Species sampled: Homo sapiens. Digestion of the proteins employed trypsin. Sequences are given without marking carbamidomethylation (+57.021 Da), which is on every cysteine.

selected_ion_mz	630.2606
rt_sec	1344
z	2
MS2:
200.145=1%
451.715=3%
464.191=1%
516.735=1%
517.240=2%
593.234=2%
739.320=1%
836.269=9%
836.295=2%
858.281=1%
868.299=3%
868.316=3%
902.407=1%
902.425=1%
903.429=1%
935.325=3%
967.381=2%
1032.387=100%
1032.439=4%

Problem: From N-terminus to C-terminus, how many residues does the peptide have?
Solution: Residue count: 9.

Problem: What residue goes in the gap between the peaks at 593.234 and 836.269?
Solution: A gap of 243.035 fits tyrosine (Y) with phosphorylation, residue mass 243.030.

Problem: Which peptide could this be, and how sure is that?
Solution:
1. NIPVY[Phospho]ECER: 0.99

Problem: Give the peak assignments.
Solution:
464.191: y3
593.234: y4
836.269: y5
935.325: y6
1032.387: y7

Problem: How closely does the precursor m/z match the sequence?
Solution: Against the calculated m/z of 630.2599, the error is +1.0 ppm.

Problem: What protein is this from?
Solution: Interferon-inducible double-stranded RNA-dependent protein kinase activator A (PRKRA, O75569), residues 48 to 56.